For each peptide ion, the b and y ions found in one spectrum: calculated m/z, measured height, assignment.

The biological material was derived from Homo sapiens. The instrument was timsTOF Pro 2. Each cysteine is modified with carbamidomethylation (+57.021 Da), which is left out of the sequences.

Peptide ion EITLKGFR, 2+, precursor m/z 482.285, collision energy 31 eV
243.134,3(b2) 322.187,13(y2) 344.182,4(b3) 379.209,31(y3) 507.304,100(y4) 620.388,24(y5) 721.436,33(y6) 789.451,16(b7)

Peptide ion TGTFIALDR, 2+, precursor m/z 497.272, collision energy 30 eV
260.124,22(b3) 290.146,23(y2) 403.230,22(y3) 407.193,9(b4) 474.267,83(y4) 520.277,29(b5) 587.351,100(y5) 734.420,51(y6) 835.467,16(y7) 892.489,17(y8)

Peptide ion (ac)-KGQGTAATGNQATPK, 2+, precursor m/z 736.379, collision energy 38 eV
244.166,94(y2) 356.193,85(b3) 656.336,100(b7) 658.352,80(y6) 715.373,76(y7) 816.421,66(y8) 928.448,49(b10) 1116.564,54(y12) 1228.592,21(b13)

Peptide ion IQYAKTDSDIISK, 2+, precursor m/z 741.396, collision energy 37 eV
234.145,49(y2) 242.150,31(b2) 347.229,25(y3) 405.213,99(b3) 460.313,92(y4) 476.250,79(b4) 575.340,32(y5) 604.345,12(b5) 662.372,32(y6) 705.393,64(b6)
777.399,12(y7) 878.447,29(y8) 907.452,34(b8) 1006.542,54(y9) 1022.479,100(b9) 1077.579,27(y10) 1135.563,55(b10) 1240.642,91(y11) 1248.647,12(b11)

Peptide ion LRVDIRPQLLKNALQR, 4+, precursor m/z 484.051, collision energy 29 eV
270.192,43(b2) 303.178,51(y2) 377.240,48(b6++) 416.262,43(y3) 425.767,23(b7++) 478.306,64(y8++) 484.288,73(b4) 487.299,68(y4) 489.796,79(b8++) 546.338,75(b9++)
597.372,11(b5) 601.342,99(y5) 602.880,45(b10++) 666.927,100(b11++) 729.437,48(y6) 842.521,70(y7) 850.526,12(b7) 978.584,9(b8)

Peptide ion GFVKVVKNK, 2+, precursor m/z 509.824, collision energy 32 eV
261.156,95(y2) 304.166,100(b3) 389.251,74(y3) 488.319,95(y4) 531.329,49(b5) 587.388,48(y5) 630.397,80(b6) 715.482,16(y6) 814.551,16(y7)

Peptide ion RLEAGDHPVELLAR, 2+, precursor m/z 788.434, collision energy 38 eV
399.235,18(b3) 472.324,40(y4) 642.321,100(b6) 779.379,57(b7) 797.488,35(y7) 934.547,58(y8) 1049.574,18(y9) 1104.543,33(b10) 1330.711,17(b12)

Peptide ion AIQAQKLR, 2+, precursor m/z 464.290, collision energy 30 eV
175.119,35(y1) 288.203,16(y2) 416.298,27(y3) 544.357,18(y4) 615.394,66(y5) 743.452,100(y6) 856.536,16(y7)

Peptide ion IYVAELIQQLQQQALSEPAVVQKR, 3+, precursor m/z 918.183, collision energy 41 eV
277.155,92(b2) 376.223,36(b3) 399.253,30(y7++) 431.272,54(y3) 447.260,24(b4) 463.775,54(y8++) 507.291,89(y9++) 530.341,27(y4) 563.833,61(y10++) 576.303,88(b5)
599.351,29(y11++) 629.409,13(y5) 689.387,100(b6) 727.410,55(y13++) 791.439,50(y14++) 797.499,36(y7) 802.471,36(b7) 847.981,32(y15++) 912.010,61(y16++) 926.542,12(y8)
976.040,86(y17++) 1013.574,55(y9) 1032.582,66(y18++) 1089.124,61(y19++) 1126.658,58(y10) 1153.645,14(y20++) 1189.164,67(y21++) 1197.695,38(y11) 1238.698,100(y22++) 1325.754,12(y12)

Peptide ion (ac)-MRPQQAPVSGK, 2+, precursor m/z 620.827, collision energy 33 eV
487.287,95(y5) 555.271,100(b4) 558.325,94(y6) 754.366,44(b6) 1037.520,56(b9)